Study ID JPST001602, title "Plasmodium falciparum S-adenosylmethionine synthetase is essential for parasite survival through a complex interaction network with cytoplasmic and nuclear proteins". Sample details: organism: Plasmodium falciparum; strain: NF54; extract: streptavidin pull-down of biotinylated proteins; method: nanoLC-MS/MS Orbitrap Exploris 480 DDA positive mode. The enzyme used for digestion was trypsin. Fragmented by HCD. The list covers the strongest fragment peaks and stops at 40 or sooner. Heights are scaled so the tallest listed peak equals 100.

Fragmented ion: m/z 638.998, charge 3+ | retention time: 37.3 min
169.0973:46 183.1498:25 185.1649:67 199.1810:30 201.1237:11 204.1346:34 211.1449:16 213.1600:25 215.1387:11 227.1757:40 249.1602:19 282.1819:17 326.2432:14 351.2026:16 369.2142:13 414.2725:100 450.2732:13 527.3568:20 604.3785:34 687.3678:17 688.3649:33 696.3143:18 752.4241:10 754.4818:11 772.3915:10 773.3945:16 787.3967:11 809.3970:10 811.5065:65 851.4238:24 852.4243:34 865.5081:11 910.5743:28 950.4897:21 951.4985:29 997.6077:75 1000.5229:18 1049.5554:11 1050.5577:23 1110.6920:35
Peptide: LVELNSLAEHIFC[Carbamidomethyl]QNK
Match confidence: highly likely, 90%
Intensity explained: 16%
Backbone bonds with an ion: 4 of 15
Order not fixed by the main ion series: L1-V2, L4-H10, F12-K16
Interpreted peaks:
ion	m/z
a2	185.16
b9-H2O	951.50
b2	213.16
y5	696.31
y13^2+	787.40
b7-NH3	752.42
y6	809.40
Likely interfering peptide: APLSVGNILPIGK, charge 2, m/z 639.90; its peaks: b2 169.10, y2 204.13, b3 282.18, b4 369.21, y4 414.27, y5 527.36, y7 754.48, y8 811.51, b9 865.51, y9 910.57, y10 997.61, y11 1110.69